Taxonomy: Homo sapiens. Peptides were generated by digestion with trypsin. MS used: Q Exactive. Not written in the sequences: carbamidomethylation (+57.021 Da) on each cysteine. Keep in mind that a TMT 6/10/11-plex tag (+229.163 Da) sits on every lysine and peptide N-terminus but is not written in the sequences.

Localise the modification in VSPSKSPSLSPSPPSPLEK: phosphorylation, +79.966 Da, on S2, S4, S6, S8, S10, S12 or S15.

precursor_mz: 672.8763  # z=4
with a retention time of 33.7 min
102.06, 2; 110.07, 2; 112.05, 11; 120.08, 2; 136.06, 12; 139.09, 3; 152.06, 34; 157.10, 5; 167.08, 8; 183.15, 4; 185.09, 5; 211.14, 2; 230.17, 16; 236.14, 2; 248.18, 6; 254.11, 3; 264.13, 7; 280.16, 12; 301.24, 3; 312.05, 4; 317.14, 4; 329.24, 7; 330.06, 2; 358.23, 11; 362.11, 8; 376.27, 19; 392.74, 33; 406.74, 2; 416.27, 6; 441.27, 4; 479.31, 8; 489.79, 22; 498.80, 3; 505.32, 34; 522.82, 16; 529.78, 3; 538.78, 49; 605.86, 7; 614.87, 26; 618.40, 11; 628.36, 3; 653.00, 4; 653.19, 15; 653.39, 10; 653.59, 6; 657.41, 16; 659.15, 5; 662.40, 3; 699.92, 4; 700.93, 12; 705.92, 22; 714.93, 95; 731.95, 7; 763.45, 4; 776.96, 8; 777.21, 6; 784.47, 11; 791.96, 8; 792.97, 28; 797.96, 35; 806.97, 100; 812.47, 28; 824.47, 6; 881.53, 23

Looking at y7(2+) at 538.78 and b12(2+) at 806.97, the match is with S15, not with S12. Placement on S15 fits y7(2+) at 538.78, b10(2+) at 714.93 and b12(2+) at 806.97; placement on S10 does not. The assignment to S15 agrees with y7(2+) at 538.78, b10(2+) at 714.93 and b12(2+) at 806.97, while the assignment to S8 does not. The modification is on S15: VSPSKSPSLSPSPPS(+79.97)PLEK.

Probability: 99%
Annotation: 376.27 (y1); 505.32 (y2); 618.40 (y3); 358.23 (y4(2+)); 538.78 (y7(2+)); 329.24 (b1); 416.27 (b2); 479.31 (b5(2+)); 522.82 (b6(2+)); 614.87 (b8(2+)); 714.93 (b10(2+)); 763.45 (b11(2+)); 806.97 (b12(2+)); 784.47 (y5-H3PO4); 392.74 (y5-H3PO4(2+)); 881.53 (y6-H3PO4); 441.27 (y6-H3PO4(2+)); 489.79 (y7-H3PO4(2+)); 529.78 (y7-H2O(2+)); 605.86 (b8-H2O(2+)); 662.40 (b9-H2O(2+)); 705.92 (b10-H2O(2+)); 797.96 (b12-H2O(2+)); 301.24 (a1); 157.10 (int(SP-CO)); 167.08 (int(SP-H2O)); 183.15 (int(PL-CO)); 185.09 (int(SP)); 211.14 (int(PL)); 362.11 (int(PPS(+79.97))); 102.06 (Imm-E); 230.17 (whole tag)